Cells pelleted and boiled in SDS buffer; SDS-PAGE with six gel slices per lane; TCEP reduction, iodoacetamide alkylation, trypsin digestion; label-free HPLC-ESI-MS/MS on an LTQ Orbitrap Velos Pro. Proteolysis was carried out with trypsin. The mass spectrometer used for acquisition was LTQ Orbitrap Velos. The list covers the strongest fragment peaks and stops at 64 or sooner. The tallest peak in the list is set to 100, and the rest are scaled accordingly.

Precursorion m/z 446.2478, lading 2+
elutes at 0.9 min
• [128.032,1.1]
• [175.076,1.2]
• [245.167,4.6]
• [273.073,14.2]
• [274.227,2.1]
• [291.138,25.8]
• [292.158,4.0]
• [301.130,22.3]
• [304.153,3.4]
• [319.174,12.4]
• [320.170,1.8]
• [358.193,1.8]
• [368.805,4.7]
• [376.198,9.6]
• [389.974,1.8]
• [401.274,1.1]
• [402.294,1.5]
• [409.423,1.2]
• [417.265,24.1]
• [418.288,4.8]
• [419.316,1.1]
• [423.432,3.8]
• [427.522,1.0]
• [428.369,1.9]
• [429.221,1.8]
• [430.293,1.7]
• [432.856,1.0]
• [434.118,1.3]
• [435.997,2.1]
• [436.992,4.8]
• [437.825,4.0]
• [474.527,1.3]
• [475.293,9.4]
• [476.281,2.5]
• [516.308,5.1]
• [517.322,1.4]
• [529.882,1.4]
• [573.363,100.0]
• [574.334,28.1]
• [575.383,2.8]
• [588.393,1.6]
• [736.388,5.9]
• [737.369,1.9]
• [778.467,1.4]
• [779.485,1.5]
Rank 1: [Acetyl]-IYGVLER (confidence 40%)
Neutral mass: 890.481 Da
Annotated peaks:
304.153 → y2
319.174 → b2
376.198 → b3
516.308 → y4
736.388 → y6